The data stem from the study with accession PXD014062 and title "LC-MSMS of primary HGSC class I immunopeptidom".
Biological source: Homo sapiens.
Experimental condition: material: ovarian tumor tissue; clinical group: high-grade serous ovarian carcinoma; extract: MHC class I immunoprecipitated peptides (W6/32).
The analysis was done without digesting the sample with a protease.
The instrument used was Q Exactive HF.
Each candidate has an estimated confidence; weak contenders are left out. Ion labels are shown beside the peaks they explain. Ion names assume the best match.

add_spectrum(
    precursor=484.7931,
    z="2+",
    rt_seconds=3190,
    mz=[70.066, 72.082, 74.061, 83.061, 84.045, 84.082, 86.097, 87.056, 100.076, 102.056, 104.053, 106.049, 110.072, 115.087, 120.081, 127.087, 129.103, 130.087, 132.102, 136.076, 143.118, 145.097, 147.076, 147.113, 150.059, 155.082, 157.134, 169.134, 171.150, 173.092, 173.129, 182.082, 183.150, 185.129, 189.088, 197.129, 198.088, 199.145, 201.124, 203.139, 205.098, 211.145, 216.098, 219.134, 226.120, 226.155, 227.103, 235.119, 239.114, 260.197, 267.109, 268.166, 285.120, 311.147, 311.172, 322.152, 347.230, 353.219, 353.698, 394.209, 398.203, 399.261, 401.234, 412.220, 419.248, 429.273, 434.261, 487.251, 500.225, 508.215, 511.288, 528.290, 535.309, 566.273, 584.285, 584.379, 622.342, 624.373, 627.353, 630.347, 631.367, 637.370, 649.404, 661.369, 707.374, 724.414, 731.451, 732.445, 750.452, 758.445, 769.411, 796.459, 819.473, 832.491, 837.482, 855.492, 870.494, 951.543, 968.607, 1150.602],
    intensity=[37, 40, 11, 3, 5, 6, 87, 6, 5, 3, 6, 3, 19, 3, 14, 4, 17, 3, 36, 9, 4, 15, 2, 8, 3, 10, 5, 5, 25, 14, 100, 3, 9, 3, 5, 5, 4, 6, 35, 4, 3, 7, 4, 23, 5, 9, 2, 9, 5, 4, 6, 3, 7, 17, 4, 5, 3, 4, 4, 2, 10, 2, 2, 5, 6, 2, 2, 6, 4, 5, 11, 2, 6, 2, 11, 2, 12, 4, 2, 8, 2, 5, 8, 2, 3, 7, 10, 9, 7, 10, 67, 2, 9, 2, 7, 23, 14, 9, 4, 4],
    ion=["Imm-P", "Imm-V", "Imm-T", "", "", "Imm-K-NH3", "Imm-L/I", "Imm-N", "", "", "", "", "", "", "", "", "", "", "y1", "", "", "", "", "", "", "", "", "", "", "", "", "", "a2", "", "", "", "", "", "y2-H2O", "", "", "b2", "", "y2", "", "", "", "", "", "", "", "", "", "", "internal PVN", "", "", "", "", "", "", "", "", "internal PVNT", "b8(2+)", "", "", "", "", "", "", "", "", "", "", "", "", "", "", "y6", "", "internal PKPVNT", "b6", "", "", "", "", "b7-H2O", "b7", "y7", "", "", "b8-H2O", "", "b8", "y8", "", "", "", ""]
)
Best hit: LPKPVNTSL (confidence 0.99)
Mods: none; Molecular formula: C44H77N11O13; Matched intensity: 39%; Bond coverage: 6 of 8; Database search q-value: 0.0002; Protein: Regulation of nuclear pre-mRNA domain-containing protein 2 (RPRD2, Q5VT52); Location: 429-437; Protein's organism: Homo sapiens; Residues whose order the peaks leave open: P4-N6